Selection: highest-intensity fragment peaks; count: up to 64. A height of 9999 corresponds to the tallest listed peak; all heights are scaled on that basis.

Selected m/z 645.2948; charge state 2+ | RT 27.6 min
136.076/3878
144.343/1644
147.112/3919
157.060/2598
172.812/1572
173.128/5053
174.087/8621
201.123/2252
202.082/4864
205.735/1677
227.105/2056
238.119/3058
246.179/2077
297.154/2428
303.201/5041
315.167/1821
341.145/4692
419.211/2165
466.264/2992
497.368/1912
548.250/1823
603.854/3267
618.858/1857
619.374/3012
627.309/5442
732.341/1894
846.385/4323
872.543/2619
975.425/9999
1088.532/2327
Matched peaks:
  147.112 y1
  246.179 y2
  303.201 y3
  466.264 y4
  732.341 y6
  846.385 y7
  975.425 y8
  202.082 b2
  315.167 b3
  297.154 b3-H2O
  174.087 a2
  173.128 internal SL-CO
  201.123 internal SL
  136.076 Y immonium
Best candidate: NSLENYCYGVK
Estimated confidence: confident
Could also be: none
PTMs: none; Precursor mass error: -0.6 ppm; Residues the ladder does not order: N1-S2, Y6-C7

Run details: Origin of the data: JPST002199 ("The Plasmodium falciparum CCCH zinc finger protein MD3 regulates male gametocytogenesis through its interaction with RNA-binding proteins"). Experimental condition: organism: Plasmodium falciparum. The protein sample was treated with trypsin for digestion. The method of fragmentation was HCD.